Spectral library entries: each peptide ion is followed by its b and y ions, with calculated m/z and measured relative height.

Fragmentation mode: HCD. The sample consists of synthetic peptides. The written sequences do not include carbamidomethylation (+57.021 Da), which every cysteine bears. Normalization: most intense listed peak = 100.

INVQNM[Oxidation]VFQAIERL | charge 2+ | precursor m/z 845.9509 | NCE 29
(228.134;100) = b2,
(288.203;18) = y2,
(327.203;30) = b3,
(417.246;38) = y3,
(455.261;8) = b4,
(488.285;1) = y8++,
(530.330;29) = y4,
(569.304;5) = b5,
(601.367;41) = y5,
(618.824;5) = y10++,
(682.853;14) = y11++,
(716.340;6) = b6,
(729.425;37) = y6,
(732.387;15) = y12++,
(780.404;4) = b13++,
(789.409;4) = y13++,
(815.408;5) = b7,
(876.494;65) = y7,
(962.476;2) = b8,
(975.562;36) = y8,
(1090.535;2) = b9,
(1122.598;17) = y9,
(1161.572;3) = b10,
(1236.641;53) = y10,
(1274.656;1) = b11,
(1364.699;30) = y11,
(1463.767;9) = y12,
(1577.810;1) = y13

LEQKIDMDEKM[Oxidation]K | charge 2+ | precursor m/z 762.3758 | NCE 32
(147.113;17) = y1,
(243.134;71) = b2,
(294.148;100) = y2,
(371.193;71) = b3,
(422.243;33) = y3,
(499.287;39) = b4,
(551.286;55) = y4,
(577.283;23) = y9++,
(612.372;62) = b5,
(641.312;55) = y10++,
(666.313;26) = y5,
(689.323;14) = b11++,
(705.834;24) = y11++,
(727.398;34) = b6,
(797.353;46) = y6,
(858.439;11) = b7,
(912.380;100) = y7,
(973.466;34) = b8,
(1025.464;95) = y8,
(1102.509;16) = b9,
(1153.559;41) = y9,
(1230.604;38) = b10,
(1281.618;10) = y10

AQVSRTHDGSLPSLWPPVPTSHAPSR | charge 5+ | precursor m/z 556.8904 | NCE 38
(175.119;12) = y1,
(180.106;1) = y3++,
(200.103;25) = b2,
(215.624;1) = y4++,
(262.151;1) = y2,
(284.154;9) = y5++,
(299.171;5) = b3,
(327.670;9) = y6++,
(347.169;1) = b10+++,
(350.189;2) = y10+++,
(359.204;35) = y3,
(378.193;10) = y7++,
(382.540;27) = y11+++,
(386.203;1) = b4,
(390.709;3) = b7++,
(426.720;100) = y8++,
(430.241;27) = y4,
(448.223;10) = b8++,
(476.254;10) = y9++,
(476.733;18) = b9++,
(482.261;2) = y13+++,
(520.249;65) = b10++,
(524.780;25) = y10++,
(542.305;3) = b5,
(567.300;12) = y5,
(573.307;93) = y11++,
(576.791;40) = b11++,
(578.297;2) = b16+++,
(625.318;5) = b12++,
(643.352;3) = b6,
(654.332;13) = y6,
(666.346;1) = y12++,
(668.834;17) = b13++,
(725.376;3) = b14++,
(755.379;11) = y7,
(780.411;5) = b7,
(818.416;1) = b15++,
(852.432;75) = y8,
(895.438;10) = b8,
(951.501;6) = y9,
(1039.492;6) = b10,
(1048.553;14) = y10,
(1107.569;2) = b21++,
(1152.576;18) = b11,
(1449.745;1) = b14

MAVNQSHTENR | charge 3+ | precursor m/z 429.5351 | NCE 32
(175.119;19) = y1,
(203.085;44) = b2,
(289.162;27) = y2,
(328.659;22) = y5++,
(372.175;15) = y6++,
(418.204;26) = y3,
(436.204;10) = y7++,
(493.226;70) = y8++,
(519.252;69) = y4,
(542.760;37) = y9++,
(578.279;49) = y10++,
(656.311;68) = y5,
(743.343;100) = y6,
(871.402;19) = y7,
(985.445;28) = y8

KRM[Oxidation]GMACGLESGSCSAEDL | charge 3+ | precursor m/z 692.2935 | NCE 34
(132.102;94) = y1,
(247.129;100) = y2,
(285.203;8) = b2,
(426.188;16) = b7++,
(454.699;6) = b8++,
(511.241;32) = b9++,
(575.762;24) = b10++,
(619.278;22) = b11++,
(647.789;38) = b12++,
(691.305;39) = b13++,
(771.320;15) = b14++,
(814.836;18) = b15++,
(850.355;19) = b16++,
(851.368;18) = b7,
(914.876;10) = b17++,
(972.389;17) = b18++,
(1021.474;60) = b9,
(1150.517;9) = b10

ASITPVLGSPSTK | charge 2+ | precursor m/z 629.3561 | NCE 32
(147.113;4) = y1,
(159.076;16) = b2,
(248.160;2) = y2,
(272.160;23) = b3,
(373.208;75) = b4,
(432.245;17) = y4,
(443.256;31) = y9++,
(470.261;3) = b5,
(493.779;10) = y10++,
(519.277;5) = y5,
(550.322;1) = y11++,
(569.329;3) = b6,
(576.299;18) = y6,
(593.838;1) = y12++,
(682.413;1) = b7,
(689.383;22) = y7,
(788.451;9) = y8,
(885.504;100) = y9,
(986.552;23) = y10,
(1099.636;3) = y11